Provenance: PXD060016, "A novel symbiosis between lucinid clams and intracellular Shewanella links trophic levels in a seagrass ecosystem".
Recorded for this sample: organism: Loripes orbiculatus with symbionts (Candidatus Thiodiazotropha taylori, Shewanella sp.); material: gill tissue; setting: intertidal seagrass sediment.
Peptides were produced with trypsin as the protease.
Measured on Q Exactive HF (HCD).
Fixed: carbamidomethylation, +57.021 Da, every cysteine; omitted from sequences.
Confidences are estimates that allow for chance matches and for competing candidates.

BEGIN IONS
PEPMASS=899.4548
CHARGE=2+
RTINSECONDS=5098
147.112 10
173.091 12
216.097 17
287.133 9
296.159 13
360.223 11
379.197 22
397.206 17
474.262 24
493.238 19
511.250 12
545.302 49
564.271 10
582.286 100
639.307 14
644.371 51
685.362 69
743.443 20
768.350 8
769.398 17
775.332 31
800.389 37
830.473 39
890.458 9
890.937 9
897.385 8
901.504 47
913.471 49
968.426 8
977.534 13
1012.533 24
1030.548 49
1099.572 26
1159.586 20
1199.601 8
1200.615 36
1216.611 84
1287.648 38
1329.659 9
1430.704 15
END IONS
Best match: (pyro)-QIATNAGEEASVVANNVK
How sure: 99%
Runners-up: none found
Modifications: cyclisation to pyroglutamate on the N-terminus
Formula: C75H124N22O29
Calculated monoisotopic mass: 1796.8905 Da
Error: +2.6 ppm
Explained intensity: 70%
Cleavages seen: 14 of 17
Order taken from the database: Q1-A3, N16-V17
Peaks accounted for: b6 at 582.286, y12 at 1216.611, y6 at 644.371, y10 at 1030.548, y5 at 545.302, y9 at 901.504, y8 at 830.473, y13 at 1287.648, y10-18 at 1012.533, y4 at 474.262, b4-18 at 379.197, y7 at 743.443, y11 at 1159.586, b5-18 at 493.238, int TN at 216.097, b4 at 397.206, b7 at 639.307, b3 at 296.159, int AT at 173.091, b5 at 511.250, y3 at 360.223, b6-18 at 564.271, y1 at 147.112, precursor-17(2+) at 890.937, int ATN at 287.133, b9 at 897.385, b8 at 768.350, b10 at 968.426